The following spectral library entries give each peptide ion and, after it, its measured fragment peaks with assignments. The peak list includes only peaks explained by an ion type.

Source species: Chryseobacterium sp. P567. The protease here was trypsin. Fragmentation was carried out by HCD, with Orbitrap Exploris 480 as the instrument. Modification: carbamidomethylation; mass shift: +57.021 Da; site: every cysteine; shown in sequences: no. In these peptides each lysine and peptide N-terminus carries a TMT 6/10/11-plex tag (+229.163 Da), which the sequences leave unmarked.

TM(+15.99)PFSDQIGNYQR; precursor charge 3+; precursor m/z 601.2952
112.087 2 immonium R-NH3
120.081 5 immonium F
136.076 8 immonium Y
158.092 3 y1-NH3+
172.071 4 internal GN
175.071 2 internal SD-CO
175.119 17 y1+
203.066 7 internal SD
217.133 23 internal PF-CO
230.170 8 tag ion
244.093 6 internal DQ
245.128 3 internal PF
286.151 7 y2-NH3+
292.129 3 internal YQ
303.178 4 y2+
303.222 2 a1+
314.150 1 internal PFS-H2O
331.125 3 internal SDQ
331.218 17 b1+
332.160 3 internal PFS
335.135 4 internal GNY
414.255 14 b2-CH4SO+
447.187 3 internal PFSD
449.214 4 y3-NH3+
460.241 4 b2-H2O+
466.241 5 y3+
478.253 100 b2+
563.255 3 y4-NH3+
575.245 2 internal PFSDQ
580.284 8 y4+
620.278 7 y5-NH3+
637.305 84 y5+
658.376 6 b4-CH4SO+
694.379 4 a4+
722.374 13 b4+
733.363 2 y6-NH3+
745.408 4 b5-CH4SO+
750.389 25 y6+
809.406 6 b5+
860.434 12 b6-CH4SO+
861.425 18 y7-NH3+
878.447 11 y7+
924.432 10 b6+
988.493 7 b7-CH4SO+
993.474 6 y8+
1024.493 2 a7+
1052.491 10 b7+
1063.484 2 y9-NH3+
1080.507 12 y9+
Certainty: confident